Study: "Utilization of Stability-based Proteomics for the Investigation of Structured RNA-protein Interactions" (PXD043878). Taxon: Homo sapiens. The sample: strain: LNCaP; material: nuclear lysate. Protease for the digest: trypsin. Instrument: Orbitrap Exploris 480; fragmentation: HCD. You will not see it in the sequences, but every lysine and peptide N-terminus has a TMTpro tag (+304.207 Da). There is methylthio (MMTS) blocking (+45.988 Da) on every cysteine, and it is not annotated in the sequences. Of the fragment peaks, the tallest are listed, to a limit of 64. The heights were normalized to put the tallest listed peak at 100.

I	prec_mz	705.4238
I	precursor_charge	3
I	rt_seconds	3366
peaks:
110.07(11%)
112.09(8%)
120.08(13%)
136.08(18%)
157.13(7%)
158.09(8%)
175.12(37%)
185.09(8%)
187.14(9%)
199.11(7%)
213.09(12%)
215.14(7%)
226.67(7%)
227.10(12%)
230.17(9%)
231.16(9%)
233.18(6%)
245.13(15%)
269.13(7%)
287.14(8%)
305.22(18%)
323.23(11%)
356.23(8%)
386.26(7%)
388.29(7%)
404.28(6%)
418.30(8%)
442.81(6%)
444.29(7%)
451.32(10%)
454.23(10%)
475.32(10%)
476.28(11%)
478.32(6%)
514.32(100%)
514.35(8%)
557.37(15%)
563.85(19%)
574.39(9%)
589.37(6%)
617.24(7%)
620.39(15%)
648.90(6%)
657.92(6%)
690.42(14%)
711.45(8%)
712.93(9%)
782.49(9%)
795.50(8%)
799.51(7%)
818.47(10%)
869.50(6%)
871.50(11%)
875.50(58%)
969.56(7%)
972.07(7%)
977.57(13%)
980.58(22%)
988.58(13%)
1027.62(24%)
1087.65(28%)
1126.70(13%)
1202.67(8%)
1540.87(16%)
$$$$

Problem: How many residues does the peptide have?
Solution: Residues: 17.

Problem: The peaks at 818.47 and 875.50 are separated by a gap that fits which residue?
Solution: Observed 57.03, residue mass 57.02, matched to glycine (G).

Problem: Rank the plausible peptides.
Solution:
#1 RLPGAIDVIGQTITISR	0.99

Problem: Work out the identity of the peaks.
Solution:
y1	175.12
y4	476.28
y5	589.37
y6	690.42
y7	818.47
y8	875.50
y9	988.58
y10	1087.65
y11	1202.67
y15	1540.87
b1++	231.16
b5	799.51
b7	1027.62
b7++	514.32
b8	1126.70
b8++	563.85
b9++	620.39
b10++	648.90
b11++	712.93
y1-NH3	158.09
y2-NH3	245.13
b2-NH3	557.37
b4-NH3	711.45
b4-NH3++	356.23
b5-NH3	782.49
int(TI-CO)	187.14
int(TI)	215.14
int(GQT-H2O)	269.13
int(GQT)	287.14
int(PGAID)	454.23
imm(R-NH3)	112.09
tag ion	305.22

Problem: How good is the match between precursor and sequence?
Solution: Error in ppm: -2.3 (calculated m/z 705.4254).

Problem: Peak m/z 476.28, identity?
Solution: m/z: 476.28 | Ion: y4 | Description: the last 4 residues (TISR), charge 1+

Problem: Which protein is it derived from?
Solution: Pre-mRNA 3'-end-processing factor FIP1 (FIP1L1, Q6UN15), residues 309 to 325.

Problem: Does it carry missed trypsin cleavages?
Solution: 1, located after R1.